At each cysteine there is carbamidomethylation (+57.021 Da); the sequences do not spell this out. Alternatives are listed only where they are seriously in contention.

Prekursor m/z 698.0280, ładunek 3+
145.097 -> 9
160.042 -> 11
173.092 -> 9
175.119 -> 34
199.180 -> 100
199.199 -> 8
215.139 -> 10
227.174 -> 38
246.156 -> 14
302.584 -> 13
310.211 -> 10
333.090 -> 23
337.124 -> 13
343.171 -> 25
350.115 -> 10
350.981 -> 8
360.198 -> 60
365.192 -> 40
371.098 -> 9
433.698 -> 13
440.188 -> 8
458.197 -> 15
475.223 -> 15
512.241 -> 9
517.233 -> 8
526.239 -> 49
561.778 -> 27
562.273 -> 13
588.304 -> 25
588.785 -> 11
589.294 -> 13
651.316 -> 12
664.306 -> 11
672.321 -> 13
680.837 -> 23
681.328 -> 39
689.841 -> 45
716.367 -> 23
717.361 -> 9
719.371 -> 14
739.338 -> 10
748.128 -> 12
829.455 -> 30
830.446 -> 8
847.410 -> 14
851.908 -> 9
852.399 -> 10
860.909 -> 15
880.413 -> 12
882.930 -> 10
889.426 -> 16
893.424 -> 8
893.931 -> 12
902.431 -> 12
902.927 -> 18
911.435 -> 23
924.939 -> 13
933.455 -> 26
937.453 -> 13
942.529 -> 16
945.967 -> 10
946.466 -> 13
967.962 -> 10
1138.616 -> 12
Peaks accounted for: {"y1": 175.119, "y2": 246.156, "y3": 360.198, "y4": 475.223, "y5": 588.304, "y6": 716.367, "y7": 829.455, "y8": 942.529, "y15^2": 847.410, "y16^2": 882.930, "y17^2": 933.455, "b2": 227.174, "y3-NH3": 343.171, "y4-NH3": 458.197, "y10-NH3": 1138.616, "y17-NH3^2": 924.939, "b3-H2O": 310.211, "a2": 199.180, "internal TA-CO": 145.097, "internal TA": 173.092, "internal LT": 215.139}
Top hit: ILTATVDNANVLLQIDNAR with a calcium ion in place of two protons (+37.947 Da); the site is not settled, probability 90%
Taxon: Homo sapiens; Observed mass: 2091.062 Da

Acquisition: The specimen is from Plasmodium falciparum 3D7. Experimental condition: material: parasite lysate (asexual erythrocytic stages); genotype: GFP-expressing control; treatment: GFP-Trap immunoprecipitation; time: asynchronous culture; medium: RPMI 1640-albumax with human erythrocytes; extract: GFP-Trap eluate, in-gel tryptic digest. Protease for the digest: trypsin. Fragmentation was carried out by HCD, with Q Exactive HF as the instrument.